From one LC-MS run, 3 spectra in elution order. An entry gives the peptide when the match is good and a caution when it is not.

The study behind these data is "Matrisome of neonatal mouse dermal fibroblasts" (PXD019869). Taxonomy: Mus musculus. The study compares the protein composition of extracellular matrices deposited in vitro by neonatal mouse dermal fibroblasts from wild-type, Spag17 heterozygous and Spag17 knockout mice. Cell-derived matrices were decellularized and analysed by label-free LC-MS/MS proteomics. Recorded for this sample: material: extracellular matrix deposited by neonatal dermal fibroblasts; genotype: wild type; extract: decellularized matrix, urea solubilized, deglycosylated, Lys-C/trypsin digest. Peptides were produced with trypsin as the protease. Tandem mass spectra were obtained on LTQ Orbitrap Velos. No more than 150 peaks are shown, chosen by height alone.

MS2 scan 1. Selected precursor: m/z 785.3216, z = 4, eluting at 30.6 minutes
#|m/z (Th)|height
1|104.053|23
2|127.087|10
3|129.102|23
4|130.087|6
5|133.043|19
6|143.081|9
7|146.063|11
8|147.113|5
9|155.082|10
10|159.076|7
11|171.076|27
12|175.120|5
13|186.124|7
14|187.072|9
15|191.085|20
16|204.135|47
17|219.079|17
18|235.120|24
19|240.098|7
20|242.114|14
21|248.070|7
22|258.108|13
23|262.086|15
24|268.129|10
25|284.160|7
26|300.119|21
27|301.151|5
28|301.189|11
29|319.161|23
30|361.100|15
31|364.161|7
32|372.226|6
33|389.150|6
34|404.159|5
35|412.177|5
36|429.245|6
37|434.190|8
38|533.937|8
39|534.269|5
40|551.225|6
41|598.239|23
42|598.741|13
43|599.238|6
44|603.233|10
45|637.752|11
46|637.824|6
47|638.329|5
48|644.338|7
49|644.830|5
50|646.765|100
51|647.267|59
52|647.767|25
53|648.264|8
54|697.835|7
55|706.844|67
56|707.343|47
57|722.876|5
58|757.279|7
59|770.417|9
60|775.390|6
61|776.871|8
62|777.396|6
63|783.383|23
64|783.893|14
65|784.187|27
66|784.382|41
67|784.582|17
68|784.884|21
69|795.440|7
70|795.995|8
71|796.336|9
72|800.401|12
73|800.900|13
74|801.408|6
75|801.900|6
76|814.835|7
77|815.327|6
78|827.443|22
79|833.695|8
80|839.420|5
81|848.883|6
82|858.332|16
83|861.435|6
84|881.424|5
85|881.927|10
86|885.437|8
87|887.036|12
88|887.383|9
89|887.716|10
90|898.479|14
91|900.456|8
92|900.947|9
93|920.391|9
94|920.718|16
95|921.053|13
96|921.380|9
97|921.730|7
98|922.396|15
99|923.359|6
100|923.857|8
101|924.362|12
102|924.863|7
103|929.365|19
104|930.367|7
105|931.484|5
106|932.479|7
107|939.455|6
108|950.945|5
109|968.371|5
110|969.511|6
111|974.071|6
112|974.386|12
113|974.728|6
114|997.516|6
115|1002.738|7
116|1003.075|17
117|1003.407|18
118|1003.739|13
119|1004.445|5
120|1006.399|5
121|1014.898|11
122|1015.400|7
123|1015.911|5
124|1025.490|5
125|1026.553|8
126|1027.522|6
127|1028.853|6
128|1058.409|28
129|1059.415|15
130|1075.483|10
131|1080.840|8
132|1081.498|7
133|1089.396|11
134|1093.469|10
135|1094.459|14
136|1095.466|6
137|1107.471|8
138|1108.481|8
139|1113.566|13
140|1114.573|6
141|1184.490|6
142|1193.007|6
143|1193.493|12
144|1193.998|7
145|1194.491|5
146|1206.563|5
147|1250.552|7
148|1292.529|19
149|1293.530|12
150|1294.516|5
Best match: MSC[Carbamidomethyl]TC[Carbamidomethyl]LGNGKGEFKC[Carbamidomethyl]DPHEATC[Carbamidomethyl]YDDGK picked at isotope +1
Estimated probability: 55%
Runners-up: MSC[Carbamidomethyl]TC[Carbamidomethyl]LGN[Deamidated]GKGEFKC[Carbamidomethyl]DPHEATC[Carbamidomethyl]YDDGK, 45%
Organism: Mus musculus
Precursor neutral mass: 3137.257 Da (M+1 peak)
Fragment annotation, taking the likeliest candidate: 646.765 (y11^2+) | 647.267 (y11^2+ iso1) | 204.135 (y2) | 1058.409 (y9) | 647.767 (y11^2+ iso2) | 598.239 (y10^2+) | 319.161 (y3) | 129.102 (y1-18) | 104.053 (M immonium) | 191.085 (a2) | 133.043 (C(cam) immonium) | 1292.529 (y11) | 929.365 (y8) | 1003.407 (y26^3+ iso2) | 1003.075 (y26^3+ iso1) | 219.079 (b2) | 920.718 (y24^3+ iso1) | 858.332 (y7) | 361.100 (b3-18) | 1059.415 (y9 iso1) | 598.741 (y10^2+ iso1) | 921.053 (y24^3+ iso2) | 1003.739 (y26^3+ iso3) | 924.362 (b16^2+ iso2) | 1293.530 (y11 iso1) | 1014.898 (y17^2+) | 637.752 (y11-18^2+) | 921.380 (y24^3+ iso3) | 920.391 (y24^3+) | 923.857 (b16^2+ iso1) | 434.190 (y4) | 1107.471 (y19^2+) | 648.264 (y11^2+ iso3) | 930.367 (y8 iso1) | 364.161 (int PHE) | 186.124 (y2-18) | 1015.400 (y17^2+ iso1) | 757.279 (y6) | 924.863 (b16^2+ iso3) | 1002.738 (y26^3+) | 1184.490 (y21-17^2+) | 130.087 (y1-17) | 551.225 (int FKC[Carbamidomethyl]D) | 599.238 (y10^2+ iso2) | 923.359 (b16^2+) | 1193.007 (y21^2+) | 301.151 (y3-18) | 147.113 (y1) | 1006.399 (y17-17^2+) | 404.159 (int KC[Carbamidomethyl]D)

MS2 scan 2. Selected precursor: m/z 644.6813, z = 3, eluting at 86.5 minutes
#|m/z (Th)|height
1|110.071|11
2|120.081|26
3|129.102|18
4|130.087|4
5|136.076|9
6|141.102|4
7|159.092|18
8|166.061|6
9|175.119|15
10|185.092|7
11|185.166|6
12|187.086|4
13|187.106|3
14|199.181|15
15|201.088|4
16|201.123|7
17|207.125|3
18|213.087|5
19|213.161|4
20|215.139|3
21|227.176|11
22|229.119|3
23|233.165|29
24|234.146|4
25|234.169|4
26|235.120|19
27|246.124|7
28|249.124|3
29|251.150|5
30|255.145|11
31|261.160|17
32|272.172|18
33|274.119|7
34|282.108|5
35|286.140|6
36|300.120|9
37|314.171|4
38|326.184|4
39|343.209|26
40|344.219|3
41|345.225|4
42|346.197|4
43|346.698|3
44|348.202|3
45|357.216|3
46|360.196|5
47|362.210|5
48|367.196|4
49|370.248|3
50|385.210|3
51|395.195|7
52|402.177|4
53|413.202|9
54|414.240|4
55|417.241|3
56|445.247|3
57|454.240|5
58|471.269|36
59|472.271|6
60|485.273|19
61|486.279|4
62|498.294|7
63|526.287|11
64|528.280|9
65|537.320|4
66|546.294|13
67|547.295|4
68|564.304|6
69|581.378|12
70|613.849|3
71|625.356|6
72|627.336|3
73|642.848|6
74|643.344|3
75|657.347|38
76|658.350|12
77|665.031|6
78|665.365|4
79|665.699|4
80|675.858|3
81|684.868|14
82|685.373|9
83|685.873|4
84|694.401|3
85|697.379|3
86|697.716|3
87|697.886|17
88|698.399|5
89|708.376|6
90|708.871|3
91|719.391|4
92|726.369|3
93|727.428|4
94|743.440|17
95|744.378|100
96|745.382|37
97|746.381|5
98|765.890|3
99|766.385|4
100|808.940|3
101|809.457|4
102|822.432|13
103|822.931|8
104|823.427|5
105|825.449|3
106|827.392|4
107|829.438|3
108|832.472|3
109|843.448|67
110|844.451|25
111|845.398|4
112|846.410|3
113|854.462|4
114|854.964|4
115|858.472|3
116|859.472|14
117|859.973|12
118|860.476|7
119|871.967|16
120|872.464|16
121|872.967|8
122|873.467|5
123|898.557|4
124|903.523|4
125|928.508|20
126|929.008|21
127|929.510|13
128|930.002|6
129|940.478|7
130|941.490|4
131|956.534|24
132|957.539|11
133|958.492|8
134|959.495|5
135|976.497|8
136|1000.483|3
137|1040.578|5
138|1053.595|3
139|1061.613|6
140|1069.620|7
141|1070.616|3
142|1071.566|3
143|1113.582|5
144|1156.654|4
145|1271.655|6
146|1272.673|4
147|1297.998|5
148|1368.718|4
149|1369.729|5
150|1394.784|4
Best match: FLTTTPN[Deamidated]SLLVSWQAPR
Estimated probability: 98%
Chemical formula: C89H138N22O26
Organism: Mus musculus
Precursor neutral mass: 1931.022 Da
Order not shown by the fragments: F1-L2, P6-N7
Fragment annotation: 744.378 (y6) | 843.448 (y7) | 657.347 (y5) | 745.382 (y6 iso1) | 471.269 (y4) | 233.165 (a2) | 120.081 (F immonium) | 343.209 (y3) | 844.451 (y7 iso1) | 956.534 (y8) | 159.092 (W immonium) | 272.172 (y2) | 261.160 (b2) | 199.181 (int LL-28) | 175.119 (y1) | 684.868 (y12^2+) | 546.294 (b5-18) | 658.350 (y5 iso1) | 255.145 (y2-17) | 526.287 (int PN[Deamidated]SLL) | 227.176 (int LL) | 957.539 (y8 iso1) | 685.373 (y12^2+ iso1) | 413.202 (int PN[Deamidated]SL) | 300.120 (int PN[Deamidated]S) | 976.497 (b9) | 958.492 (b9-18) | 274.119 (int SW) | 246.124 (int SW-28) | 201.123 (int SL) | 185.092 (int PN[Deamidated]-28) | 1069.620 (y9) | 472.271 (y4 iso1) | 185.166 (int LV-28) | 564.304 (b5) | 625.356 (int PN[Deamidated]SLLV) | 362.210 (b3) | 213.087 (int PN[Deamidated]) | 959.495 (b9-18 iso1) | 282.108 (int PN[Deamidated]S-18) | 746.381 (y6 iso2) | 454.240 (y4-17) | 1369.729 (y12 iso1) | 402.177 (int SWQ) | 1156.654 (y10) | 213.161 (int LV) | 1368.718 (y12) | 845.398 (b8-18) | 234.169 (a2 iso1) | 685.873 (y12^2+ iso2) | 547.295 (b5-18 iso1) | 326.184 (y3-17) | 726.369 (y6-18) | 1071.566 (b10-18) | 187.106 (int VS) | 215.139 (int LT) | 1070.616 (y9 iso1) | 627.336 (y11-18^2+) | 445.247 (b4-18) | 675.858 (y12-18^2+)

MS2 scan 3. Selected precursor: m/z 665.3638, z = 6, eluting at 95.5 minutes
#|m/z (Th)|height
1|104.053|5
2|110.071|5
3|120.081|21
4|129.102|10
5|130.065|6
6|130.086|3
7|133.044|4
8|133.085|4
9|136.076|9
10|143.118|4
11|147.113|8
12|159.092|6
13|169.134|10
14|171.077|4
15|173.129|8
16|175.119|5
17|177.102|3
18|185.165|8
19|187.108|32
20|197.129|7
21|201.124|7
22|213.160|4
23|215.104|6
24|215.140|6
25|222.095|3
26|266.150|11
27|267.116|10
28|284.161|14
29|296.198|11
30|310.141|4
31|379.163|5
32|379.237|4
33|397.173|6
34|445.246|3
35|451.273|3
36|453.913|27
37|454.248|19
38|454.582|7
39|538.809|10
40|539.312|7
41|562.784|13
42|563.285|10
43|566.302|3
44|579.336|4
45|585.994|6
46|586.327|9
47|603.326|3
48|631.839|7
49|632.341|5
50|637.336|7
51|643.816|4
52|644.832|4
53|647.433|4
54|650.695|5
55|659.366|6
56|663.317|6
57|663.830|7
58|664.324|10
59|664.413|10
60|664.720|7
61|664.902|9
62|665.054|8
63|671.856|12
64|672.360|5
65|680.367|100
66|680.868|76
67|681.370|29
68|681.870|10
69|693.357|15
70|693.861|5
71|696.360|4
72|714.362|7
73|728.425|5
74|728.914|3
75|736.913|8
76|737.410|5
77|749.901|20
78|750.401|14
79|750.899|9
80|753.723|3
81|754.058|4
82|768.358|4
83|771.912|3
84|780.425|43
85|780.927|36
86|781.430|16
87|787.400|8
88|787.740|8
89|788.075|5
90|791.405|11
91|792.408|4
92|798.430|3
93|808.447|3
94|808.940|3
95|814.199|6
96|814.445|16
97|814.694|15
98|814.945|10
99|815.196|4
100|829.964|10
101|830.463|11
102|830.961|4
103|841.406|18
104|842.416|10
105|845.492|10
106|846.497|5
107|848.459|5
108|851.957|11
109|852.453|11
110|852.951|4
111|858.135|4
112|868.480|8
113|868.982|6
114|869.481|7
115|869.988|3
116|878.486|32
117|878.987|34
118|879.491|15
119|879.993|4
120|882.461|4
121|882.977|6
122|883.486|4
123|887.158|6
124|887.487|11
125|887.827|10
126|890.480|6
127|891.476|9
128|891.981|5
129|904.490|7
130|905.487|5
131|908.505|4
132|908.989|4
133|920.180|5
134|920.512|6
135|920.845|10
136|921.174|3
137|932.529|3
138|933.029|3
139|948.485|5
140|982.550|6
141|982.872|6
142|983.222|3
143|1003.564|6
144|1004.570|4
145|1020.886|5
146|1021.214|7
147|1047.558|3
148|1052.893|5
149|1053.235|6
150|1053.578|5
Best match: VTIMWTPPDSVVSGYRVEVLPVSLPGEHGQRLPVNR picked at isotope +2
Estimated probability: 90%
Chemical formula: C179H286N50O51S
Organism: Mus musculus
Precursor neutral mass: 3986.139 Da (M+2 peak)
Order not shown by the fragments: V1-T2, I3-M4, W5-P7, P8-V11, G14-L20, H28-N35
Fragment annotation: 680.367 (y12^2+) | 680.868 (y12^2+ iso1) | 780.425 (y14^2+) | 780.927 (y14^2+ iso1) | 878.987 (y16^2+ iso1) | 187.108 (int SV) | 878.486 (y16^2+) | 681.370 (y12^2+ iso2) | 453.913 (y12^3+) | 454.248 (y12^3+ iso1) | 781.430 (y14^2+ iso2) | 879.491 (y16^2+ iso2) | 284.161 (int PVS) | 671.856 (y12-17^2+) | 296.198 (b3-18) | 266.150 (int PVS-18) | 887.487 (y24^3+ iso1) | 830.463 (y15^2+ iso1) | 887.827 (y24^3+ iso2) | 829.964 (y15^2+) | 538.809 (y9^2+) | 920.845 (y25^3+ iso2) | 169.134 (int PV-28) | 681.870 (y12^2+ iso3) | 586.327 (y16^3+ iso1) | 136.076 (Y immonium) | 173.129 (a2) | 185.165 (int VL-28) | 736.913 (y13^2+) | 197.129 (int PV) | 631.839 (y11^2+) | 201.124 (b2) | 454.582 (y12^3+ iso2) | 714.362 (b6-18) | 539.312 (y9^2+ iso1) | 1053.235 (y29^3+ iso1) | 159.092 (W immonium) | 887.158 (y24^3+) | 920.512 (y25^3+ iso1) | 215.140 (int TI) | 397.173 (int PPDS) | 585.994 (y16^3+) | 632.341 (y11^2+ iso1) | 175.119 (y1) | 1053.578 (y29^3+ iso2) | 110.071 (H immonium) | 920.180 (y25^3+) | 104.053 (M immonium) | 737.410 (y13^2+ iso1) | 672.360 (y12-17^2+ iso1) | 1052.893 (y29^3+) | 879.993 (y16^2+ iso3) | 858.135 (y23^3+) | 310.141 (int PPD) | 830.961 (y15^2+ iso2) | 213.160 (int VL) | 771.912 (y14-17^2+) | 445.246 (b4) | 603.326 (y10^2+) | 921.174 (y25^3+ iso3)